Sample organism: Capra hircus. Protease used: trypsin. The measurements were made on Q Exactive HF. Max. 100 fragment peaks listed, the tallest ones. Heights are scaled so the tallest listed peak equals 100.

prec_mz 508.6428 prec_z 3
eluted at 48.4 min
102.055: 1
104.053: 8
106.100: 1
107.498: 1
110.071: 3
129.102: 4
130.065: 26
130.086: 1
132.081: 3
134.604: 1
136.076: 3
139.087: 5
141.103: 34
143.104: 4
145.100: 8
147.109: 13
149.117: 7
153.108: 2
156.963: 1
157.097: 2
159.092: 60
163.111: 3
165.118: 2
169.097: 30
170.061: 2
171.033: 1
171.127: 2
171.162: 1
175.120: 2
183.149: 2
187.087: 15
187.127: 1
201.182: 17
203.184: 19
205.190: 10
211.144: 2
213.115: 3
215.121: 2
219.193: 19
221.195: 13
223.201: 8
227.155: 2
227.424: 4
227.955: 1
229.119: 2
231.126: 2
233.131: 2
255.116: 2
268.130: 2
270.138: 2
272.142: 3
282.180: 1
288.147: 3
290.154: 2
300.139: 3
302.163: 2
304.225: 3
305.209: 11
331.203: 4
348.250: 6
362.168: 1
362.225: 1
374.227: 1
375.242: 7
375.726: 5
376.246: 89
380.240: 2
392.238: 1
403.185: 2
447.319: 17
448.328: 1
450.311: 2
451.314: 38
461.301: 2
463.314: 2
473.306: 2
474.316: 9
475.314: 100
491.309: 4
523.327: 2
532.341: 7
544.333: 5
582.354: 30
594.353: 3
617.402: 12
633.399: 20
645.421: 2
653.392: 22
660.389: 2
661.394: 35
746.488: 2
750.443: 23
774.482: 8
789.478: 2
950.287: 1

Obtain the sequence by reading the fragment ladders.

The precursor sits at m/z 508.6428 with charge 3+, so the neutral mass is 1522.907 Da.

y series, read from the C-terminus, starting from water plus a proton (19.018):
y1 451.314: +432.296 = K(+304.21)
y2 582.354: +131.040 = M
y3 653.392: +71.038 = A
y4 750.443: +97.051 = P
Last y ion to whole peptide (MH+): 773.47 = unidentified residues

b ions read from the N-terminal end; the starting point is a proton (1.007):
b1 376.246: +375.239 = A with the terminal +304.21
b2 475.314: +99.068 = V
b3 661.394: +186.080 = W
b4 774.482: +113.088 = L/I

Assigned peptide [+304.2054]-AVWLPAMK[+304.2054], theoretical mass 1522.916 Da. Caveat: nothing in these steps tells L from I.

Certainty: confident, 99%
Annotation: 451.31 (y1), 582.35 (y2), 653.39 (y3), 750.44 (y4), 375.73 (y4 2+), 376.25 (b1), 475.31 (b2), 661.39 (b3), 774.48 (b4), 348.25 (a1), 447.32 (a2), 633.40 (a3), 169.10 (internal PA), 183.15 (internal LP-CO), 211.14 (internal LP), 282.18 (internal LPA), 104.05 (Imm-M), 159.09 (Imm-W), 305.21 (tag ion)